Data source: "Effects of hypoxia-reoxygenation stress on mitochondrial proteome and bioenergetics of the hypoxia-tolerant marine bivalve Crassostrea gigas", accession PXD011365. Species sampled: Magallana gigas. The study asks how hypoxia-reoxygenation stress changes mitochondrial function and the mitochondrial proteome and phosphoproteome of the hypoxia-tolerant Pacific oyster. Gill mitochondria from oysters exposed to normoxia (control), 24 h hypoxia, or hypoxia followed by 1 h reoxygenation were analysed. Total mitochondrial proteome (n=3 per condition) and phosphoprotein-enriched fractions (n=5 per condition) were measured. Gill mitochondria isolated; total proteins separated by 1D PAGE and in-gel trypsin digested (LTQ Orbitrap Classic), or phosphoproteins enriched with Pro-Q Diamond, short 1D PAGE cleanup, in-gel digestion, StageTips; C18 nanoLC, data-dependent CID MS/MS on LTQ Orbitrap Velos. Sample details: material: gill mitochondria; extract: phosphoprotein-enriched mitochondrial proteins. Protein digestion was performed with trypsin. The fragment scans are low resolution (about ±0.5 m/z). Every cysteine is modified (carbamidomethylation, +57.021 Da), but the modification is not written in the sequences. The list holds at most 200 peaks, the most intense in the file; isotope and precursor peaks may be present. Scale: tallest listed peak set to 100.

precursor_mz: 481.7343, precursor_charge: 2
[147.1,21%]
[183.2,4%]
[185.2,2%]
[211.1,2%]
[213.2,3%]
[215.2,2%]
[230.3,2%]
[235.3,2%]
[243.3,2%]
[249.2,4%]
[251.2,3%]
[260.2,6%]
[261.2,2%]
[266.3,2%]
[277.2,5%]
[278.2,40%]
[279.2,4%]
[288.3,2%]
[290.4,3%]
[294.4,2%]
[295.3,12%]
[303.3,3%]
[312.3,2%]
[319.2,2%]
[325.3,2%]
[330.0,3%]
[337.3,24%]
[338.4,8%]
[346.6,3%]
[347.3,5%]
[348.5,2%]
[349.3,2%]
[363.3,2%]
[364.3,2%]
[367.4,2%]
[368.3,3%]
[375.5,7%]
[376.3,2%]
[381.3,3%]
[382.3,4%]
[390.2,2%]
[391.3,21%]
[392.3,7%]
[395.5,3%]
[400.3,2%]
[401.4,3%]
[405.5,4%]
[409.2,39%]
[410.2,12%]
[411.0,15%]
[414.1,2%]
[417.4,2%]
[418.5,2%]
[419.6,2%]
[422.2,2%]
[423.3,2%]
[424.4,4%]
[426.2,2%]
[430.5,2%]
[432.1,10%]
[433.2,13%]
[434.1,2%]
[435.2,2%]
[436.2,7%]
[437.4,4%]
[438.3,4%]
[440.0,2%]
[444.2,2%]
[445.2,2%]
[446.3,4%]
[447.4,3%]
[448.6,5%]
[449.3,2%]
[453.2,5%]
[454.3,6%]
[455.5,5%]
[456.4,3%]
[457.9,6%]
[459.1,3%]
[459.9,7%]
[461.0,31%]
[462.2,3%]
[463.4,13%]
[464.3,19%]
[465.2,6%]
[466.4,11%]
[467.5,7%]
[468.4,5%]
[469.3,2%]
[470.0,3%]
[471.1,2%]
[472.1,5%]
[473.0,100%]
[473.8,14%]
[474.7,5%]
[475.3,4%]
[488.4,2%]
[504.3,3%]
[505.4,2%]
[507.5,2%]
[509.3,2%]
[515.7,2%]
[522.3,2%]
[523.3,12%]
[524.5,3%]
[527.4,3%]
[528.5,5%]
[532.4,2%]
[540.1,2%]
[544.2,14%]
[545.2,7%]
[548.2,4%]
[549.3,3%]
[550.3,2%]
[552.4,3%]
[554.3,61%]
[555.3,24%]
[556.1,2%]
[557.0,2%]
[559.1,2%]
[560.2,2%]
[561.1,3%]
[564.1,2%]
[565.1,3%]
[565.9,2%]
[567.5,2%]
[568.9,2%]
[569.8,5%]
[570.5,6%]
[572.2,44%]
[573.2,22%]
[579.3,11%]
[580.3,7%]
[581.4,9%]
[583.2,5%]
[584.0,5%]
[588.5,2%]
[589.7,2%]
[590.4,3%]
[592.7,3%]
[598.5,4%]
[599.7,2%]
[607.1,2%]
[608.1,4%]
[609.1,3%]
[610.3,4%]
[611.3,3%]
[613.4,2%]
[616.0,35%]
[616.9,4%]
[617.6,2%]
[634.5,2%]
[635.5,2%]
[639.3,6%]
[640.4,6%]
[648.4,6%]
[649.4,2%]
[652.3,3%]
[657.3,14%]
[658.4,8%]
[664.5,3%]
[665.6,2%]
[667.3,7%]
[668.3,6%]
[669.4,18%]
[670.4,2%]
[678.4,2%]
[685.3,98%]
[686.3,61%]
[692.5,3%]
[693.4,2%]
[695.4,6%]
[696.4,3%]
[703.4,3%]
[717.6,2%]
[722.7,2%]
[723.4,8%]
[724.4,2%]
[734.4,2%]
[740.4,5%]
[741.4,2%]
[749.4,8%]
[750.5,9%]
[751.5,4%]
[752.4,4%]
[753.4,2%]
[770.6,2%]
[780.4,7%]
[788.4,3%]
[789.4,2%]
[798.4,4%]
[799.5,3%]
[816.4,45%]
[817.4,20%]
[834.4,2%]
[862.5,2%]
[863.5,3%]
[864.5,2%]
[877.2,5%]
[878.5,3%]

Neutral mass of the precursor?
Computed: 961.454 Da. Method: (m/z − 1.00728) × 2.

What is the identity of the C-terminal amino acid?
Lysine (K)

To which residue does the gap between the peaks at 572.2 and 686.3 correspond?
The distance between the peaks is 114.1, which fits the residue mass of asparagine (N), 114.0.

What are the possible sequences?
YINYDFK [95%]

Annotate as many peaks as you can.
147.1: y1 | 249.2: a2 | 391.3: b3 | 409.2: y3 | 410.2: y3 iso1 | 473.0: precursor-H2O²⁺ | 554.3: b4 | 572.2: y4 | 652.3: b5-NH3 | 669.4: b5 | 670.4: b5 iso1 | 686.3: y5 | 798.4: b6-H2O | 816.4: b6 | 817.4: b6 iso1

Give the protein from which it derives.
Uncharacterized protein (CGI_10026232, K1QMD2), residues 140 to 146; number of other genes with the same peptide: 1.

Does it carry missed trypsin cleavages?
None.